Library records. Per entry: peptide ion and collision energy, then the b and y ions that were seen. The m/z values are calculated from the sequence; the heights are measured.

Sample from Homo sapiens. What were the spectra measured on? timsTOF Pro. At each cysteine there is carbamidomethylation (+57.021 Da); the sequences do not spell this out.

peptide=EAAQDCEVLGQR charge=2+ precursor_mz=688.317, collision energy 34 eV
201.087 43 b2
272.124 43 b3
303.178 31 y2
360.199 100 y3
473.283 55 y4
515.210 56 b5
572.352 47 y5
675.240 46 b6
701.394 38 y6
861.425 50 y7
903.351 27 b8
976.452 38 y8
1104.510 38 y9
1175.547 31 y10

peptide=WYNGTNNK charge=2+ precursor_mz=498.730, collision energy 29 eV
375.199 80 y3
476.246 89 y4
533.268 19 y5
647.311 40 y6
810.374 100 y7
850.348 71 b7

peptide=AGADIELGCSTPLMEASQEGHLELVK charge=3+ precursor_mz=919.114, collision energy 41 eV
315.130 19 b4
428.214 73 b5
557.257 36 b6
570.306 90 y10²⁺
605.825 86 y11²⁺
670.341 69 b7
670.346 73 y12²⁺
727.362 57 b8
795.472 34 y7
840.935 62 y15²⁺
887.393 29 b9
1014.990 53 y18²⁺
1043.501 53 y19²⁺
1075.472 31 b11
1100.043 100 y20²⁺
1164.564 55 y21²⁺
1278.620 17 y23²⁺
1339.685 50 y12

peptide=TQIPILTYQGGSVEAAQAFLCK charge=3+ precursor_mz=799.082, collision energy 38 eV
230.114 47 b2
307.143 78 y2
343.198 84 b3
420.228 69 y3
440.250 61 b4
553.334 80 b5
567.296 60 y4
638.333 59 y5
666.419 100 b6
733.359 72 y14²⁺
766.392 34 y6
767.466 46 b7
837.429 38 y7
908.466 78 y8
930.529 61 b8
1027.025 93 y19²⁺
1037.508 42 y9
1058.588 24 b9
1083.567 91 y20²⁺
1136.577 56 y10
1147.596 48 y21²⁺
1337.652 43 y13
1358.731 31 b13

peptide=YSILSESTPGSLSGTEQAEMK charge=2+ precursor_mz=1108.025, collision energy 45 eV
364.187 70 b3
478.233 43 y4
564.303 42 b5
606.292 37 y5
693.345 100 b6
836.382 80 y7
881.425 81 b8
893.403 84 y8
980.435 58 y9
1093.519 55 y10
1235.615 44 b12
1237.573 54 y12
1334.626 92 y13
1435.673 50 y14
1522.705 38 y15

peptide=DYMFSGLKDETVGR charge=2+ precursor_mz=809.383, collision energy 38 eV
279.098 62 b2
331.209 42 y3
410.138 74 b3
432.257 100 y4
557.206 64 b4
561.299 80 y5
644.238 77 b5
676.326 38 y6
701.260 63 b6
804.421 51 y7
917.505 59 y8
942.439 45 b8
974.527 70 y9
1061.559 65 y10
1186.509 54 b10

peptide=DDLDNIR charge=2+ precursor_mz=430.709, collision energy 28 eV
288.203 38 y2
344.145 33 b3
402.246 20 y3
630.357 100 y5
745.384 61 y6

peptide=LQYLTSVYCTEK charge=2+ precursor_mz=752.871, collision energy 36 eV
537.234 99 y4
619.345 55 b5
700.297 35 y5
799.365 85 y6
886.398 60 y7
987.445 100 y8
1100.529 96 y9
1128.539 26 b9
1263.593 19 y10

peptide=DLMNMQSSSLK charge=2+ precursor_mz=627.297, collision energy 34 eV
360.159 72 b3
434.261 100 y4
474.202 50 b4
521.293 37 y5
605.242 33 b5
649.352 73 y6
780.392 60 y7
894.435 43 y8
1025.475 85 y9

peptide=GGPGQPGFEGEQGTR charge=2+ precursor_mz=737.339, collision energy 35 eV
333.188 93 y3
397.183 92 b5
461.247 44 y4
647.311 41 y6
698.326 31 b8
776.353 35 y7
980.443 46 y9
1077.496 100 y10

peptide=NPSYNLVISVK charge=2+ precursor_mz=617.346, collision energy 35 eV
212.103 20 b2
246.181 13 y2
299.135 11 b3
333.213 33 y3
446.297 61 y4
462.198 35 b4
545.366 60 y5
576.241 15 b5
658.450 44 y6
689.325 24 b6
772.493 100 y7
788.394 32 b7
901.478 14 b8
935.556 50 y8
988.510 15 b9
1022.588 60 y9
1119.641 16 y10

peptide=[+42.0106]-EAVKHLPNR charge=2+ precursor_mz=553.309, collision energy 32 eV
386.215 42 y3
499.299 76 y4
607.320 63 b5
636.358 100 y5
720.404 46 b6
934.558 39 y8

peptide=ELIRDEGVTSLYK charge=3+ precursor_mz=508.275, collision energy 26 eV
310.176 72 y2
423.260 42 y3
510.292 97 y4
584.304 63 y10²⁺
611.340 94 y5
627.346 37 b5
640.846 97 y11²⁺
697.388 42 y12²⁺
710.408 34 y6
756.389 29 b6
767.430 33 y7
813.410 100 b7
896.472 38 y8
912.479 9 b8
1100.558 31 b10
1167.600 25 y10